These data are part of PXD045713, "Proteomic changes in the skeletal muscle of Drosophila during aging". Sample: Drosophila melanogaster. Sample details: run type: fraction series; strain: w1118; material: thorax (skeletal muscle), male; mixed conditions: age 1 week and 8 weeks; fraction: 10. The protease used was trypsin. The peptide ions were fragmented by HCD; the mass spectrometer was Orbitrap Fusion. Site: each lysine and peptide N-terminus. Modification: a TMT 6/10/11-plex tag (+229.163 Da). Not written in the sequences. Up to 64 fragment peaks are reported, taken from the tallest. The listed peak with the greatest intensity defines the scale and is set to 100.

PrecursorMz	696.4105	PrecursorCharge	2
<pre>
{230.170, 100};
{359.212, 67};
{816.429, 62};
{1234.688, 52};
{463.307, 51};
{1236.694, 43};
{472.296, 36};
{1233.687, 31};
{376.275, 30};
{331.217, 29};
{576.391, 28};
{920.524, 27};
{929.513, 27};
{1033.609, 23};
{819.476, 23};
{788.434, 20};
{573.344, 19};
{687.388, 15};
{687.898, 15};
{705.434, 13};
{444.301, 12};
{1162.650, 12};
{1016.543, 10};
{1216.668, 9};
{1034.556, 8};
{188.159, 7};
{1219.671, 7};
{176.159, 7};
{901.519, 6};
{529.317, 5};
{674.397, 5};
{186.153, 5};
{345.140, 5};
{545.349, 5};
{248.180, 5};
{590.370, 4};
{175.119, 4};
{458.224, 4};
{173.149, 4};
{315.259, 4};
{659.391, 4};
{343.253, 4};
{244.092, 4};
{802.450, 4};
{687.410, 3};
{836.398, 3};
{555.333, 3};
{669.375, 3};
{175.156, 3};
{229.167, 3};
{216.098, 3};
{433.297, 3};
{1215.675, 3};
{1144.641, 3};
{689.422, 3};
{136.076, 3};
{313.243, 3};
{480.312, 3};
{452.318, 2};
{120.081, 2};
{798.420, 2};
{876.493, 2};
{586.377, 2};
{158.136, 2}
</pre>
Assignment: ELTNEISK, 0.99
Mods: only the fixed ones | Elemental formula: C55[13C]8H108N12[15N]2O20 | Calculated monoisotopic mass: 1390.8073 Da | Precursor error: -0.6 ppm | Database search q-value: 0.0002 | Precursor neutral mass: 1390.806 Da | Order taken from the database: none
Fragment assignments:
m/z 230.170: tag ion
m/z 359.212: b1
m/z 816.429: b5
m/z 463.307: y2
m/z 472.296: b2
m/z 376.275: y1
m/z 331.217: a1
m/z 576.391: y3
m/z 920.524: y6
m/z 929.513: b6
m/z 1033.609: y7
m/z 819.476: y5
m/z 788.434: a5
m/z 573.344: b3
m/z 687.388: b4
m/z 687.898: parent-NH3++
m/z 705.434: y4
m/z 444.301: a2
m/z 1016.543: b7
m/z 901.519: a6
m/z 345.140: internal TNE
m/z 545.349: a3
m/z 458.224: internal LTNE
m/z 659.391: a4
m/z 244.092: internal NE
m/z 802.450: y5-NH3
m/z 687.410: parent-H2O++
m/z 555.333: b3-H2O
m/z 669.375: b4-H2O
m/z 216.098: internal TN
m/z 798.420: b5-H2O